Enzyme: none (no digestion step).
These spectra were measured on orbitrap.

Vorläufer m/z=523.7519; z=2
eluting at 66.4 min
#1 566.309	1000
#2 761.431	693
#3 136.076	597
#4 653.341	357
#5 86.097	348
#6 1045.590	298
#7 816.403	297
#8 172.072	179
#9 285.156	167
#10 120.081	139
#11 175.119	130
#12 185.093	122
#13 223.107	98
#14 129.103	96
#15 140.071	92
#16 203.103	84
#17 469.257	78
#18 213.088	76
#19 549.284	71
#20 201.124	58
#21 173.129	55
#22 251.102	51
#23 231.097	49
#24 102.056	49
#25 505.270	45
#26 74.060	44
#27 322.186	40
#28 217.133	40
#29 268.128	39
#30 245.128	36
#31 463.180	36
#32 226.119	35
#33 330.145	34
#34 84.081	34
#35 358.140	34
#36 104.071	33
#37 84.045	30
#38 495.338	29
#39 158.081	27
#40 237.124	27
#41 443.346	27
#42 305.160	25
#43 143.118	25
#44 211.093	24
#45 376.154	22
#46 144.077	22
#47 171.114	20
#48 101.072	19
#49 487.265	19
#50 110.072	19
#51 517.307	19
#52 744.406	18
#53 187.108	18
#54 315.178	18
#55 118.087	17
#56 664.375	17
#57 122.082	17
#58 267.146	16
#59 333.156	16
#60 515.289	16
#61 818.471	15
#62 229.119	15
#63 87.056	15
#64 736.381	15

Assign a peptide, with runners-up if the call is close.
ETYSPFFR - high

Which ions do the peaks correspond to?
74.06 imm T | 84.05 imm E-18 | 102.06 a1 | 120.08 imm F | 136.08 imm Y | 175.12 y1 | 185.09 internal-SP | 203.10 a2 | 213.09 b2-18 | 217.13 internal-PF-28 | 223.11 internal-YS-28 | 231.10 b2 | 245.13 internal-PF | 251.10 internal-YS | 305.16 y2-17 | 322.19 y2 | 376.15 b3-18 | 463.18 b4-18 | 469.26 y3 | 549.28 y4-17 | 566.31 y4 | 653.34 y5 | 816.40 y6

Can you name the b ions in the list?
b2.

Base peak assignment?
The peak at m/z 566.309 is the ion y4, which here means the last 4 residues (PFFR), charge 1+.

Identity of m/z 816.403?
mz=816.403; ion=y6; description=the last 6 residues (YSPFFR), charge 1+